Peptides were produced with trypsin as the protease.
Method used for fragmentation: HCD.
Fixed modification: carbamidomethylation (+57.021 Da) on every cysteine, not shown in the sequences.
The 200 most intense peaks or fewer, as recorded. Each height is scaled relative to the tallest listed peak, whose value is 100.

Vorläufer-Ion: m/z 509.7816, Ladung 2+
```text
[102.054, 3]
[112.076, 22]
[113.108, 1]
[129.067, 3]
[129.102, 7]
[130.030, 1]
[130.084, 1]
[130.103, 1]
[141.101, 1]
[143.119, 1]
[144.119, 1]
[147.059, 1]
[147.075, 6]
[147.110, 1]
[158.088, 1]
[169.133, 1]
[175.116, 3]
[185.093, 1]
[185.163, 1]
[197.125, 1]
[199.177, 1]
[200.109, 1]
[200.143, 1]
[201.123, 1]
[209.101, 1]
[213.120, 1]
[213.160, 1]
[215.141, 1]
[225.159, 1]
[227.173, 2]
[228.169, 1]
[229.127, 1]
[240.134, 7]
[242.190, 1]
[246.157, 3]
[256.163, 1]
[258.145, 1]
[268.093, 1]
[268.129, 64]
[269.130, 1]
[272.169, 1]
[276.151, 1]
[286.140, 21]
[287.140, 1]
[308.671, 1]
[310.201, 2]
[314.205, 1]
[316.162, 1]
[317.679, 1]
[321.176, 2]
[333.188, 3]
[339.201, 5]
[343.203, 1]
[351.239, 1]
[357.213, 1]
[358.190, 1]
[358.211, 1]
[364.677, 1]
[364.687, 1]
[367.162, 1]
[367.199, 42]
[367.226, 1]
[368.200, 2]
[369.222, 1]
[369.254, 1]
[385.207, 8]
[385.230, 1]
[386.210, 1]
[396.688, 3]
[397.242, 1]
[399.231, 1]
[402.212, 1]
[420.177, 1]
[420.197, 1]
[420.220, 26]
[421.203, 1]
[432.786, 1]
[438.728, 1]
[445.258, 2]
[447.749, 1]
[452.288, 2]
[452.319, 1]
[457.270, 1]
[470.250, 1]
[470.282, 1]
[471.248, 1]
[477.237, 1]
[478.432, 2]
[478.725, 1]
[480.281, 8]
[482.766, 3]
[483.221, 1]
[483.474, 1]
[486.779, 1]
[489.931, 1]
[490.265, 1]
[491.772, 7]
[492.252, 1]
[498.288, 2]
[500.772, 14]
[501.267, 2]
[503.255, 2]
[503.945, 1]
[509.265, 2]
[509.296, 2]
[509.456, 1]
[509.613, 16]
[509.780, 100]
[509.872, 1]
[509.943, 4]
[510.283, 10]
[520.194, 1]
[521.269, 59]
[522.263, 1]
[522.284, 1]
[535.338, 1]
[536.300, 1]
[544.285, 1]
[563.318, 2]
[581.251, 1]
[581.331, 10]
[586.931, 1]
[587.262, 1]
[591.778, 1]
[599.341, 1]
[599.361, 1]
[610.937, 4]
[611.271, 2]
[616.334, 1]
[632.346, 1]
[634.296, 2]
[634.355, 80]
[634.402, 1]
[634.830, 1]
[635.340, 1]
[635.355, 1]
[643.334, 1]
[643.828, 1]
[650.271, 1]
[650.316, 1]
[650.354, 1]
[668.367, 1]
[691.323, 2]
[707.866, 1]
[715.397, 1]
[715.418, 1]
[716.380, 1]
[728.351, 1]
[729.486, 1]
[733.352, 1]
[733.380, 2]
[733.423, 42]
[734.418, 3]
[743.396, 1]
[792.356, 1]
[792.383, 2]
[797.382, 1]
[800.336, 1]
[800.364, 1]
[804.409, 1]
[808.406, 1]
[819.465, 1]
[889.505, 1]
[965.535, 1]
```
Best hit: EK[+27.9949]VLTSSAR
Match confidence: tentative
Other possibilities: [+27.9949]-EKVLTSSAR (speculative)
These differ only in where the modification sits.
Fragment ions, taking the likeliest candidate:
509.780  parent^2
634.355  y_6
268.129  b_2-18
521.269  y_5
367.199  b_3-18
733.423  y_7
420.220  y_4
286.140  b_2
500.772  parent-18^2
581.331  b_5-18
510.283  parent^2 iso1
385.207  b_3
480.281  b_4-18
102.054  a_1
175.116  y_1
246.157  y_2
333.188  y_3
503.255  y_5-18
498.288  b_4
368.200  b_3-18 iso1
501.267  parent-17^2
445.258  y_8^2
185.163  int(VL-28)
668.367  b_6-18
215.141  int(LT)
256.163  int(K[+27.9949]V)
599.341  b_5
616.334  y_6-18
316.162  y_3-17
213.160  int(VL)
269.130  b_2-18 iso1
308.671  y_6-18^2
317.679  y_6^2
402.212  y_4-18
358.211  y_7-18^2
314.205  int(VLT)
228.169  int(K[+27.9949]V-28)
357.213  a_3
386.210  b_3 iso1
258.145  a_2
229.127  y_2-17
715.418  y_7-18
889.505  y_8